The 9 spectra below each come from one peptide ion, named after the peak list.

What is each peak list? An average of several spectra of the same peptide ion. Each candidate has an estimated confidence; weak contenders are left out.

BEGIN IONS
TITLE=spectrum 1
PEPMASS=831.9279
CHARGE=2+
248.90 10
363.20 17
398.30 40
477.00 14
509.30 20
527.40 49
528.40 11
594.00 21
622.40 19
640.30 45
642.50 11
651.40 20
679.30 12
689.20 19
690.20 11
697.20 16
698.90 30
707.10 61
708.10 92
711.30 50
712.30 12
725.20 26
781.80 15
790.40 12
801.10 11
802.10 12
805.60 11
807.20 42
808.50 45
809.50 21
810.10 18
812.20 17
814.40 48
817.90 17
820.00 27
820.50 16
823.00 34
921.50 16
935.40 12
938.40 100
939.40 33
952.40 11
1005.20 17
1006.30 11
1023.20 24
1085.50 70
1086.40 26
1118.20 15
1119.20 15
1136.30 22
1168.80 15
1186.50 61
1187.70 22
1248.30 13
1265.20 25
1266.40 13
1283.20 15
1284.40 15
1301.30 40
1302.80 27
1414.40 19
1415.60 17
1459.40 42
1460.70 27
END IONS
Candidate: TFLDTFLNAIEGHGK [0.99]
Mods: none
Intensity explained: 58%
Stretches of unproven order: T1-F2, L7-N8, G12-H13, G14-K15
Identified fragments: y4 = 398.30; y5 = 527.40; y6 = 640.30; y7 = 711.30; y9 = 938.40; y10 = 1085.50; y11 = 1186.50; y11^2 = 594.00; y12 = 1301.30; y12^2 = 651.40; y13 = 1414.40; y13^2 = 708.10; b2 = 248.90; b4 = 477.00; b6 = 725.20; b8 = 952.40; b10 = 1136.30; b13 = 1459.40; b6-H2O = 707.10; b8-NH3 = 935.40; a6 = 697.20; p-H2O^2 = 823.00; y5 13C = 528.40; y7 13C = 712.30; y9 13C = 939.40; y10 13C = 1086.40; y11 13C = 1187.70; y13 13C = 1415.60

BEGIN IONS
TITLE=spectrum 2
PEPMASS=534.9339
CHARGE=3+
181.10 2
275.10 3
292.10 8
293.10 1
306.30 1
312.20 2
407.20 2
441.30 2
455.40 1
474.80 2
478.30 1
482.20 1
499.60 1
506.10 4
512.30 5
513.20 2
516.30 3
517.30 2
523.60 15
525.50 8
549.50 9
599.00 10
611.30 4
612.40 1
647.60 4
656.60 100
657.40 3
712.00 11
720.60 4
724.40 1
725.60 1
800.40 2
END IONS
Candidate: YQDVSTGQLVAEHR [0.99]
Mods: none
Intensity explained: 68%
Stretches of unproven order: S5-L9, A11-R14
Identified fragments: y4 = 512.30; y5 = 611.30; y10^2 = 549.50; y11^2 = 599.00; y12^2 = 656.60; y13^2 = 720.60; b2 = 292.10; b3 = 407.20; b2-NH3 = 275.10; y4 13C = 513.20; y5 13C = 612.40

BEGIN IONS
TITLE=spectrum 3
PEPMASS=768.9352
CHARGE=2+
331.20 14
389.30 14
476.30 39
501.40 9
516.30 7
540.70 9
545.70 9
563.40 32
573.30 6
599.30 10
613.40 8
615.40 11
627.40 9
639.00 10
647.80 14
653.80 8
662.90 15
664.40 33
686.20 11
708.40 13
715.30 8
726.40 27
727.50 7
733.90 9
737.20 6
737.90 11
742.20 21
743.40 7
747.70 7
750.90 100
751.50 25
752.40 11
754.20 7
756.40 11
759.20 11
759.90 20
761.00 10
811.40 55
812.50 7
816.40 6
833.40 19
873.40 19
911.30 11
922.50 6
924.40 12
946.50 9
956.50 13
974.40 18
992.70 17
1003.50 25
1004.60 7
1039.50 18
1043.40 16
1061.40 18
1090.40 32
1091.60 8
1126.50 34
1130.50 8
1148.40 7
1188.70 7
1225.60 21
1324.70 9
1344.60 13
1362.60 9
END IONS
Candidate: VLVVSDIFTSSTLR [0.99]
Mods: none
Intensity explained: 49%
Stretches of unproven order: V1-L2, T12-L13
Identified fragments: y3 = 389.30; y4 = 476.30; y5 = 563.40; y6 = 664.40; y7 = 811.40; y8 = 924.40; y9 = 1039.50; y10 = 1126.50; y11 = 1225.60; y12 = 1324.70; y12^2 = 662.90; b6 = 613.40; b7 = 726.40; b8 = 873.40; b9 = 974.40; b10 = 1061.40; b11 = 1148.40; b13 = 1362.60; y12-H2O^2 = 653.80; b7-H2O = 708.40; b9-H2O = 956.50; b10-H2O = 1043.40; b11-H2O = 1130.50; b13-H2O = 1344.60; p-H2O^2 = 759.90; b7 13C = 727.50; y7 13C = 812.50

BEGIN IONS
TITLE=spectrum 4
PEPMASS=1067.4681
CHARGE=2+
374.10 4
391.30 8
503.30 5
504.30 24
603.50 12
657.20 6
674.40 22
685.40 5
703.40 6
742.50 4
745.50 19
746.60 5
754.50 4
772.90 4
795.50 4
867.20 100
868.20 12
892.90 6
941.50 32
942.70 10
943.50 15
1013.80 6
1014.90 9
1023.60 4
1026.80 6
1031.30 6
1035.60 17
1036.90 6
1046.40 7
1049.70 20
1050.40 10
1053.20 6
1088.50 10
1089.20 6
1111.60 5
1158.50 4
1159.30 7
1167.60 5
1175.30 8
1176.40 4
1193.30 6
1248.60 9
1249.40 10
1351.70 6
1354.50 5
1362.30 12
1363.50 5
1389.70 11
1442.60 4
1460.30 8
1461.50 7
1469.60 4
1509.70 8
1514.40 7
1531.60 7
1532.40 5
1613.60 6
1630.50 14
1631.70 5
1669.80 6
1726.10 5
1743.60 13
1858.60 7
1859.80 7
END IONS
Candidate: TFTDC(+57.02)FNC(+57.02)M(+15.99)PVAAVIDEK [0.99]
Mods: carbamidomethylation on C5, carbamidomethylation on C8 and oxidation on M9
Intensity explained: 47%
Stretches of unproven order: T1-F2, F6-N7, P10-V11, E17-K18
Identified fragments: y3 = 391.30; y4 = 504.30; y5 = 603.50; y6 = 674.40; y7 = 745.50; y9 = 941.50; y10 = 1088.50; y11 = 1248.60; y13 = 1509.70; y14 = 1669.80; y15^2 = 892.90; y16^2 = 943.50; b8 = 1046.40; b9 = 1193.30; b11 = 1389.70; b12 = 1460.30; b13 = 1531.60; b14 = 1630.50; b15 = 1743.60; b16 = 1858.60; y3-NH3 = 374.10; y6-NH3 = 657.20; b9-H2O = 1175.30; b12-H2O = 1442.60; b14-NH3 = 1613.60; y7 13C = 746.60; b12 13C = 1461.50; b13 13C = 1532.40; b14 13C = 1631.70

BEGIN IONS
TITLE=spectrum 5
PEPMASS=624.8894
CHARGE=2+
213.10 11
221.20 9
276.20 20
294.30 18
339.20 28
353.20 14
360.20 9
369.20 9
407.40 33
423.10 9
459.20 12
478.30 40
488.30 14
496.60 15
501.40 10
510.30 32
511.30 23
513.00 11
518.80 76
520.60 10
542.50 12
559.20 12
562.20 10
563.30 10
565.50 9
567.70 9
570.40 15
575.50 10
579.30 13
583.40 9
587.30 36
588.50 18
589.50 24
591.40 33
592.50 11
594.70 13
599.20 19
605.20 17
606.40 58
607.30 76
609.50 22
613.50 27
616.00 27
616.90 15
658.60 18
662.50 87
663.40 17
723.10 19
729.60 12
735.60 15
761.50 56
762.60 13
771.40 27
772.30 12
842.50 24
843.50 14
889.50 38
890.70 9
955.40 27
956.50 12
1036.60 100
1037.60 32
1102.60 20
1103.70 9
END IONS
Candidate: VLFQVALALFK [0.99]
Mods: none
Intensity explained: 55%
Stretches of unproven order: none
Identified fragments: y2 = 294.30; y3 = 407.40; y4 = 478.30; y5 = 591.40; y6 = 662.50; y7 = 761.50; y8 = 889.50; y9 = 1036.60; y9^2 = 518.80; y10^2 = 575.50; b2 = 213.10; b3 = 360.20; b4 = 488.30; b5 = 587.30; b7 = 771.40; b8 = 842.50; b10 = 1102.60; y2-H2O = 276.20; b5-NH3 = 570.40; p-H2O^2 = 616.00; y5 13C = 592.50; y6 13C = 663.40; y7 13C = 762.60; b7 13C = 772.30; b8 13C = 843.50; y9 13C = 1037.60; b10 13C = 1103.70

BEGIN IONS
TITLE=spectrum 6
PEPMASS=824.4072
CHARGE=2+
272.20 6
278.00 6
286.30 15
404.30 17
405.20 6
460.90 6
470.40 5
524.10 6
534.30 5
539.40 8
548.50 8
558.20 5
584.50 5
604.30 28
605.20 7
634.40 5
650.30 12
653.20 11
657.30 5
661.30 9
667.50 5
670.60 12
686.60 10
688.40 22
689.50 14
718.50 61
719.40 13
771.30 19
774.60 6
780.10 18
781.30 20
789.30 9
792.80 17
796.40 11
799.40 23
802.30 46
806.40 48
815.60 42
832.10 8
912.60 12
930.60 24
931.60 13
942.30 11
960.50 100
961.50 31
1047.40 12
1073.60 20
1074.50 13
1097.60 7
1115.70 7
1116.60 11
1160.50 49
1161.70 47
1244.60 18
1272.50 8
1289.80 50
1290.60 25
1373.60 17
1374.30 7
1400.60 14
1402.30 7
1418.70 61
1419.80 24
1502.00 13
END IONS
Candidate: TKEESIEINAEEGAK [0.99]
Mods: none
Intensity explained: 58%
Stretches of unproven order: T1-K2, E7-I8, G13-K15
Identified fragments: y4 = 404.30; y6 = 604.30; y7 = 718.50; y9 = 960.50; y10 = 1073.60; y11 = 1160.50; y12 = 1289.80; y13 = 1418.70; b6 = 688.40; b8 = 930.60; b10 = 1115.70; b11 = 1244.60; b12 = 1373.60; y13-H2O = 1400.60; b4-H2O = 470.40; b5-NH3 = 558.20; b7-H2O = 799.40; b8-H2O = 912.60; b10-H2O = 1097.60; p-H2O^2 = 815.60; y4 13C = 405.20; y6 13C = 605.20; y7 13C = 719.40; b8 13C = 931.60; y9 13C = 961.50; y10 13C = 1074.50; y13 13C = 1419.80

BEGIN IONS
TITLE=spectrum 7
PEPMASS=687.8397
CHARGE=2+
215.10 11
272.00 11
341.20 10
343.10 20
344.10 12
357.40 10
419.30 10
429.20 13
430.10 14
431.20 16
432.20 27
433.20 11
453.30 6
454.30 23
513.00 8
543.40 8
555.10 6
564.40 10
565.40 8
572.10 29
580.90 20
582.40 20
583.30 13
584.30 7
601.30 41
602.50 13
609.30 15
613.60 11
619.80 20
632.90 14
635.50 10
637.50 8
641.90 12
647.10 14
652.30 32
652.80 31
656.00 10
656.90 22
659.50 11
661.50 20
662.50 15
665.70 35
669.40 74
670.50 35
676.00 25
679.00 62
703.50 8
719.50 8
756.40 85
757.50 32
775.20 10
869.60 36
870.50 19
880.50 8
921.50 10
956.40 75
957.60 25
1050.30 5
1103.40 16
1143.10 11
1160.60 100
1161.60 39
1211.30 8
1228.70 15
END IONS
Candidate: TIGFSLSSQC(+57.02)FK [0.99]
Mods: carbamidomethylation on C10
Intensity explained: 53%
Stretches of unproven order: G3-F4, C10-F11
Identified fragments: y3 = 454.30; y4 = 582.40; y5 = 669.40; y6 = 756.40; y7 = 869.60; y8 = 956.40; y10 = 1160.60; y10^2 = 580.90; y11^2 = 637.50; b2 = 215.10; b4 = 419.30; b9 = 921.50; b11 = 1228.70; y4-H2O = 564.40; y9-H2O^2 = 543.40; p-H2O^2 = 679.00; y5 13C = 670.50; y6 13C = 757.50; y7 13C = 870.50; y8 13C = 957.60; y10 13C = 1161.60

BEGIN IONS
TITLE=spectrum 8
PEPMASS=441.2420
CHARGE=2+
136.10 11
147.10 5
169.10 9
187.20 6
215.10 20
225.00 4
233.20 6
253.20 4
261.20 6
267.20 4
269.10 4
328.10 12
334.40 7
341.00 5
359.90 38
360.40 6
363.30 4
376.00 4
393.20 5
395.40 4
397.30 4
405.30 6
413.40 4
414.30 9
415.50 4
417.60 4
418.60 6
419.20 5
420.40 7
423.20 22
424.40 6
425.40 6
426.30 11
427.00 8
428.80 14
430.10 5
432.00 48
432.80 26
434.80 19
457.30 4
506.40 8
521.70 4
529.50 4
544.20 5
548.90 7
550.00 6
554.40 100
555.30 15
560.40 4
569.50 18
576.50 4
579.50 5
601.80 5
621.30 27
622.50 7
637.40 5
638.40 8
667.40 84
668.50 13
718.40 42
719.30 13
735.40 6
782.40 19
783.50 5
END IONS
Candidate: VDIPFYK [0.95]
Mods: none
Intensity explained: 44%
Stretches of unproven order: F5-Y6
Identified fragments: y1 = 147.10; y3 = 457.30; y4 = 554.40; y5 = 667.40; y6 = 782.40; b2 = 215.10; b3 = 328.10; b6 = 735.40; a2 = 187.20; p-H2O^2 = 432.00; imm. Y = 136.10; y4 13C = 555.30; y5 13C = 668.50; y6 13C = 783.50

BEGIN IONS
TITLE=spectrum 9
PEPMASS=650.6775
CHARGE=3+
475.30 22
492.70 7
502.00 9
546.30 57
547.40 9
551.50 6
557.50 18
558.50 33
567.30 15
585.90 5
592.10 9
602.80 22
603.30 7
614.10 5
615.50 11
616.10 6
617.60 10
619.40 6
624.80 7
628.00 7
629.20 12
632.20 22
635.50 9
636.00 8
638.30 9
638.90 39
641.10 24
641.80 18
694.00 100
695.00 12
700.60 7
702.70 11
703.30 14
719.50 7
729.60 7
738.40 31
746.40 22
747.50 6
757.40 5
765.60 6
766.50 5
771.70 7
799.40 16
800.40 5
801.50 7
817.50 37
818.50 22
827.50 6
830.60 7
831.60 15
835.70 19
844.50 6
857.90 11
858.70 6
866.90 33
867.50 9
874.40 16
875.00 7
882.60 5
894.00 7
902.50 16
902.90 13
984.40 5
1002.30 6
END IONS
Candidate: YVQEQAVTTIATVADAAAK [0.90]
Mods: none
Intensity explained: 48%
Stretches of unproven order: Y1-V2, Q3-A6, V7-I10, T12-V13, D15-A16, A18-K19
Identified fragments: y5 = 475.30; y6 = 546.30; y8 = 746.40; y9 = 817.50; y17^2 = 844.50; b6 = 719.50; b11^2 = 602.80; b14^2 = 738.40; b16^2 = 831.60; b17^2 = 866.90; b9-H2O^2 = 502.00; b10-H2O^2 = 558.50; b13-H2O^2 = 694.00; b10^2 or y12^2 = 567.30; b18^2 or b8-NH3 = 902.50; y6 13C = 547.40; y8 13C = 747.50

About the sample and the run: The sample comes from Schizosaccharomyces pombe. Tandem mass spectra were obtained by CID. Fragment m/z values are accurate only to about 0.5.